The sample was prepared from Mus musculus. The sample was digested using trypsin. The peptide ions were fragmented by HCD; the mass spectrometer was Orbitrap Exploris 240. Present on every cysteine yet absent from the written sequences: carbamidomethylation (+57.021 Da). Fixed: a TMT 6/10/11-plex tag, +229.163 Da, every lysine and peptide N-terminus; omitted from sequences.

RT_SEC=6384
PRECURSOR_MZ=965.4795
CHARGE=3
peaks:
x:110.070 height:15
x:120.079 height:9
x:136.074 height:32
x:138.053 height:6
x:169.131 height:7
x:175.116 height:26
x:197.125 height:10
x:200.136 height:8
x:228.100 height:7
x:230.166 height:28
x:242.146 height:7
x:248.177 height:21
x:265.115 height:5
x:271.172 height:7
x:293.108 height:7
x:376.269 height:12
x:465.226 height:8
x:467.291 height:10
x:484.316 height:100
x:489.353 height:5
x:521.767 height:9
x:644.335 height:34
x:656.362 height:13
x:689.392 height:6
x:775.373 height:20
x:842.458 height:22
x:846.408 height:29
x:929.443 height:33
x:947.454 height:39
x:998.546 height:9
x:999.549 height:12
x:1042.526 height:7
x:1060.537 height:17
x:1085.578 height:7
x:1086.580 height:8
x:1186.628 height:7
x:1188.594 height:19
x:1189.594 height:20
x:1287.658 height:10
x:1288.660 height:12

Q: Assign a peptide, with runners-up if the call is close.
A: LEGDMATIQVYEETSGVSVGDPVLR, 99%

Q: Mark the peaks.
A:
ion	m/z
y4	484.316
b7	947.454
b4	644.335
b7-H2O	929.443
immonium Y	136.074
b6	846.408
whole tag	230.166
y1	175.116
y8	842.458
b5	775.373
b9 13C	1189.594
b9	1188.594
b8	1060.537
y6	656.362
b10 13C	1288.660
y10 13C	999.549
b10	1287.658
y4-NH3	467.291
internal PV	197.125
y10	998.546
y11 13C	1086.580
y12	1186.628
internal YE	293.108
internal IQ	242.146
internal PV-CO	169.131
y2-NH3	271.172
y11	1085.578
b8-H2O	1042.526
internal YE-CO	265.115

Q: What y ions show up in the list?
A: y1, y4, y6, y8, y10, y11 and y12.

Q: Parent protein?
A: V-type proton ATPase catalytic subunit A (Atp6v1a, P50516), residues 57 to 81.